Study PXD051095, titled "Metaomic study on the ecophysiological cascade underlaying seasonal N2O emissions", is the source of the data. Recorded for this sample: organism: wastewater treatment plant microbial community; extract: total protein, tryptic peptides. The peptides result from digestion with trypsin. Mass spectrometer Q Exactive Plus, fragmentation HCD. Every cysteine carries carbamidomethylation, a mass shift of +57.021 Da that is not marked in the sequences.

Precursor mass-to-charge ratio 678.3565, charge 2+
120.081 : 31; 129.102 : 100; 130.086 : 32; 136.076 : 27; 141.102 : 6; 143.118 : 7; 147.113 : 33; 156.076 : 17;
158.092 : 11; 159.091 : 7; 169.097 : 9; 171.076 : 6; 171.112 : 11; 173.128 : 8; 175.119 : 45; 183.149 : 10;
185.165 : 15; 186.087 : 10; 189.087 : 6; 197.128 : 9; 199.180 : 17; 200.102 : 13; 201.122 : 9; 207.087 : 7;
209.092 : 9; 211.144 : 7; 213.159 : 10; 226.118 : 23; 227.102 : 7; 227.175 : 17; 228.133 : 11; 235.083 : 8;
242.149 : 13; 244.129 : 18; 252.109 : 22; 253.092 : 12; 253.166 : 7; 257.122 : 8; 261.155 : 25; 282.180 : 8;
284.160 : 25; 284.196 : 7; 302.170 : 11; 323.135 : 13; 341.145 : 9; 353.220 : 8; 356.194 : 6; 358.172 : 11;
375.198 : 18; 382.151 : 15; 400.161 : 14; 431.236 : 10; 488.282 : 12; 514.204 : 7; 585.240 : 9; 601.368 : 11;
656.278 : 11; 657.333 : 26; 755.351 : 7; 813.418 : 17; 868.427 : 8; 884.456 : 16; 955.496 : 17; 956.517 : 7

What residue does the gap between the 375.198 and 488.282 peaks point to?
The separation is 113.084, consistent with leucine or isoleucine (L/I) at residue mass 113.084.

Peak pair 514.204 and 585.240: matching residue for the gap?
The gap is 71.036, which matches alanine (A), residue mass 71.037.

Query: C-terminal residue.
That is lysine (K).

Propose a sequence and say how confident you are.
FDHNAAVLLNNK
P(correct): 99%

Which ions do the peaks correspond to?
mz,ion
120.081,imm. F
129.102,y1-H2O
130.086,y1-NH3
147.113,y1
242.149,AAV internal
244.129,y2-NH3
257.122,NAA internal
261.155,y2
284.196,AVL internal
356.194,NAAV internal
358.172,y3-NH3
375.198,y3
382.151,b3-H2O
400.161,b3
488.282,y4
514.204,b4
585.240,b5
601.368,y5
656.278,b6
755.351,b7
868.427,b8

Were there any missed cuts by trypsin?
No, none.

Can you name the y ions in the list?
y1, y2, y3, y4 and y5.

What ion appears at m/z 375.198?
m/z 375.198 is identified as y3, representing the last 3 residues (NNK), charge 1+.

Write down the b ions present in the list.
b3, b4, b5, b6, b7 and b8.